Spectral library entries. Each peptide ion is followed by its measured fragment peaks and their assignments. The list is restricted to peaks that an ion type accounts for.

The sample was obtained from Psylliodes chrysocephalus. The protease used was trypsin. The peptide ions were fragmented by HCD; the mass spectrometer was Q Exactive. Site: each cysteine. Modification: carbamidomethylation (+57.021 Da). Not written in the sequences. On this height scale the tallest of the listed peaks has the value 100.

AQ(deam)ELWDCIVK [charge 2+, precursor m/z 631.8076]
102.055	20	Imm-E
129.102	17	y1-H2O+
130.086	12	y1-NH3+
147.113	24	y1+
159.092	23	Imm-W
173.092	75	a2+
201.087	100	b2+
215.139	18	internal-EL-CO
225.123	5	internal-EL-H2O
241.082	5	internal-Q(deam)E-H2O
243.134	9	internal-EL
246.181	13	y2+
259.092	6	internal-Q(deam)E
274.120	7	internal-CI
330.129	45	b3+
389.149	5	internal-DCI
402.193	6	y6-NH3++
443.214	5	b4+
462.143	11	internal-WDC
519.297	16	y4+
634.323	29	y5+
820.402	47	y6+
933.486	22	y7+
1062.528	20	y8+
Match confidence: firm, 99%